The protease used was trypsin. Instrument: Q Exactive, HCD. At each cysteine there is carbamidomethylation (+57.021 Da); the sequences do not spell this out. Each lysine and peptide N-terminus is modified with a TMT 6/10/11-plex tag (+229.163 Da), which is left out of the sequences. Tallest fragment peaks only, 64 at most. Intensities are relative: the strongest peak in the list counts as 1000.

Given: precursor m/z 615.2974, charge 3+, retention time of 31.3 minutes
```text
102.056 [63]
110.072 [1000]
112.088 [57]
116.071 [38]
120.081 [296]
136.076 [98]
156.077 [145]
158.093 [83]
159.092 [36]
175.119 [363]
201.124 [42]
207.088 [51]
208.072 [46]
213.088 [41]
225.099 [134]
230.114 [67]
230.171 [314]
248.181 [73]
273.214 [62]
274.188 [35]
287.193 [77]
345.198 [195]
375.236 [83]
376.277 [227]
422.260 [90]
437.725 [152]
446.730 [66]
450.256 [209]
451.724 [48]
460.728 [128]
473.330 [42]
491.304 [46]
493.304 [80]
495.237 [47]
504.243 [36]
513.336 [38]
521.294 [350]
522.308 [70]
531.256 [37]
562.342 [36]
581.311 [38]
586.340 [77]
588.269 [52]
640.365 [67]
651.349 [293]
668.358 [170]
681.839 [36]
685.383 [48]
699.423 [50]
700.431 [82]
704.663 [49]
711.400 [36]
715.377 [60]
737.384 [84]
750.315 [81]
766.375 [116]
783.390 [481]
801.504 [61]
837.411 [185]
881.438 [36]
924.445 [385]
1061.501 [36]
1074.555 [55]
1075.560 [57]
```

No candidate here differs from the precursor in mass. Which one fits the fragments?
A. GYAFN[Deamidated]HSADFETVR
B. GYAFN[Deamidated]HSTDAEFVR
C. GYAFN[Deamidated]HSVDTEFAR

GYAFN[Deamidated]HSADFETVR, choice A. b and y ions matched in the spectrum: 16 for A, 13 for B and 12 for C.

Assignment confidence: confident
Ion assignments:
| m/z | ion |
|---|---|
| 175.12 | y1 |
| 274.19 | y2 |
| 375.24 | y3 |
| 651.35 | y5 |
| 766.38 | y6 |
| 837.41 | y7 |
| 924.45 | y8 |
| 1061.50 | y9 |
| 531.26 | y9^2+ |
| 287.19 | b1 |
| 450.26 | b2 |
| 521.29 | b3 |
| 668.36 | b4 |
| 783.39 | b5 |
| 460.73 | b6^2+ |
| 504.24 | b7^2+ |
| 158.09 | y1-17 |
| 451.72 | b6-18^2+ |
| 495.24 | b7-18^2+ |
| 588.27 | b9-18^2+ |
| 422.26 | a2 |
| 493.30 | a3 |
| 640.37 | a4 |
| 201.12 | internal TV |
| 207.09 | internal HS-18 |
| 225.10 | internal HS |
| 102.06 | imm E |
| 110.07 | imm H |
| 112.09 | imm R-17 |
| 120.08 | imm F |
| 136.08 | imm Y |
| 230.17 | intact tag |